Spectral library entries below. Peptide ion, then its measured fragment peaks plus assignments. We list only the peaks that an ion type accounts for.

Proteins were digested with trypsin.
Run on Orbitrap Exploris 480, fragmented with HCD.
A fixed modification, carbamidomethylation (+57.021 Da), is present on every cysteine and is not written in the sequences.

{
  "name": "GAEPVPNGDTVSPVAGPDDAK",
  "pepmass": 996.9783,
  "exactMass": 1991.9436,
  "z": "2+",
  "peaks": [[1539.729, 100, "y16"], [1522.689, 8, "y16-NH3"], [1328.621, 15, "y14"], [1156.584, 16, "y12"], [1055.541, 11, "y11"], [956.468, 47, "y10"], [938.444, 9, "y10-H2O"], [869.433, 51, "y9"], [868.427, 26, "y18++"], [770.366, 71, "y16++"], [761.368, 10, "y16-H2O++"], [673.316, 25, "y7"], [602.276, 33, "y6"], [584.259, 8, "y6-H2O"], [545.252, 11, "y5"], [454.228, 42, "b5"], [426.235, 15, "a5"], [384.150, 15, "internal PNGD"], [355.160, 28, "b4"], [258.109, 13, "b3"], [227.102, 24, "internal EP"], [218.150, 9, "y2"], [197.128, 23, "internal PV"], [169.133, 39, "internal PV-CO"], [129.066, 12, "b2"]]
}
Confidence in the match: 0.99

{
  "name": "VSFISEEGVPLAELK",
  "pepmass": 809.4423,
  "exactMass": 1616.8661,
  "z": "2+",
  "peaks": [[1284.705, 21, "y12"], [1171.621, 100, "y11"], [1084.581, 27, "y10"], [955.555, 28, "y9"], [826.509, 34, "y8"], [792.389, 16, "b7"], [670.414, 67, "y6"], [334.175, 28, "b3"], [316.164, 59, "b3-H2O"], [286.140, 21, "internal EGV"], [260.197, 17, "y2"], [211.144, 15, "internal PL"], [183.149, 20, "internal PL-CO"], [147.113, 18, "y1"], [129.102, 39, "y1-H2O"], [120.081, 79, "imm. F"]]
}
Confidence in the match: 0.99